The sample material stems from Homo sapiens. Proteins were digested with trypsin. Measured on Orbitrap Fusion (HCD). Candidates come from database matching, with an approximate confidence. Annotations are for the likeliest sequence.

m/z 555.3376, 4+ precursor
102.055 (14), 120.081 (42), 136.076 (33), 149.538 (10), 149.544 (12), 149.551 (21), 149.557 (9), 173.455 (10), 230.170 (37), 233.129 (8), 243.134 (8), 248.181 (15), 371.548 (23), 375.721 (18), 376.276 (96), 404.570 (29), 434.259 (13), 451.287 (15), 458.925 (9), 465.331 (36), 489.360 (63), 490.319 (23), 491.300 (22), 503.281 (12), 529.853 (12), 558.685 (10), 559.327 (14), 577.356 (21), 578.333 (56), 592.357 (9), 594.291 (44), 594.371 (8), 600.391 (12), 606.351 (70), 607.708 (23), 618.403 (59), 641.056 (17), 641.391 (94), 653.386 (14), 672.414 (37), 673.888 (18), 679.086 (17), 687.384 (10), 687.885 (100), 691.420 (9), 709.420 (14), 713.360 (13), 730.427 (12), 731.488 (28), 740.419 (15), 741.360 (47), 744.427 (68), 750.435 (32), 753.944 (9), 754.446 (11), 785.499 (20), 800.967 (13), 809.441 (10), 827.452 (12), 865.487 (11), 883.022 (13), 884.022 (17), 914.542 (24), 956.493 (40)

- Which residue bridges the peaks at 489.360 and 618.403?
  The residue mass of glutamate (E) is 129.043, which matches the gap of 129.043.

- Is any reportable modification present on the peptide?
  Yes. Modification list: a TMT 6/10/11-plex tag on the N-terminus, carbamidomethylation on C2, a TMT 6/10/11-plex tag on K3 and a TMT 6/10/11-plex tag on K12.

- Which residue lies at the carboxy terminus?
  It is lysine (K).

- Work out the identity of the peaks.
  376.28 is y1 +K(tmt); 489.36 is y2 +L; 618.40 is y3 +E; 731.49 is y4 +L; 371.55 is b5^3; 606.35 is b6^2 +V; 404.57 is b6^3; 687.89 is b7^2 +Y; 458.93 is b7^3; 744.43 is b8^2 +L; 800.97 is b9^2 +L; 865.49 is b10^2 +E; 600.39 is y3-H2O; 102.06 is imm E; 136.08 is imm Y; 230.17 is cleaved tag

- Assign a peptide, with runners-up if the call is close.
  (tmt)-HC(cam)K(tmt)VEVYLLELK(tmt), 0.99